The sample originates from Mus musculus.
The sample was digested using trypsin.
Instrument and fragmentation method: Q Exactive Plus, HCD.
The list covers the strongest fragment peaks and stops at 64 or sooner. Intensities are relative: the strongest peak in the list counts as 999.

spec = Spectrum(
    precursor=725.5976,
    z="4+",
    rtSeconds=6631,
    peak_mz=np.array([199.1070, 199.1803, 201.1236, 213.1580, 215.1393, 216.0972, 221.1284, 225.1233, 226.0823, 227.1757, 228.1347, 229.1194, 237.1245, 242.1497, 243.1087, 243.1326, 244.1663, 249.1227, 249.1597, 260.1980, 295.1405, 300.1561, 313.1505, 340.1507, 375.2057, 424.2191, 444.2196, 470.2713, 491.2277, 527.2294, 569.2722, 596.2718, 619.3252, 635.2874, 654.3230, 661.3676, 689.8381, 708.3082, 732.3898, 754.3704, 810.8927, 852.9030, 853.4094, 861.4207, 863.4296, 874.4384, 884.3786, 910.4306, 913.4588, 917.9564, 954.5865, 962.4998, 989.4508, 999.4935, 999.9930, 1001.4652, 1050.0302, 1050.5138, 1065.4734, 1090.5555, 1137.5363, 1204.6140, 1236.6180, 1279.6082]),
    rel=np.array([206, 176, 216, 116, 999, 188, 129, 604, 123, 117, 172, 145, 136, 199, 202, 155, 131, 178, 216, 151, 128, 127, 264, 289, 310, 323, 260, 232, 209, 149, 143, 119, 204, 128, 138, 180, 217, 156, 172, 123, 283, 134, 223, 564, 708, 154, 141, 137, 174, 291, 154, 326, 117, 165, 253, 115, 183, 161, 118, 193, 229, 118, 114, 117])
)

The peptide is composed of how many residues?
The peptide has 25 residues.

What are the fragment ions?
199.1070 internal PT | 201.1236 internal LD-CO | 215.1393 a2 | 216.0972 internal TN | 225.1233 b2-H2O | 229.1194 internal LD | 242.1497 internal AAV | 243.1087 internal NQ | 243.1326 b2 | 295.1405 internal PTN-H2O | 313.1505 internal PTN | 340.1507 b3-H2O | 424.2191 y3 | 569.2722 y9(2+) | 596.2718 y5 | 654.3230 y11(2+) | 689.8381 y12(2+) | 708.3082 internal PTNMTY | 810.8927 y14(2+) | 852.9030 y15-NH3(2+) | 853.4094 y7 | 861.4207 y15(2+) | 884.3786 b8-H2O | 917.9564 y16(2+) | 999.4935 y17(2+) | 999.9930 y17(2+) iso1 | 1050.0302 y18(2+) | 1065.4734 b9 | 1137.5363 y9 | 1236.6180 y10 | 1279.6082 b11

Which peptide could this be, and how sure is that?
ELDPTNMTYITNQAAVHFEKGDYNK
Certainty: near certain, 99%
Could also be: nothing close

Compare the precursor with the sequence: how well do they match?
The calculated m/z equals 725.5946; accordingly, the error equals +4.1 ppm.

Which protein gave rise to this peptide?
Stress-induced-phosphoprotein 1 (Stip1, Q60864), residues 253 to 277.

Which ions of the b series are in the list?
b2, b9 and b11.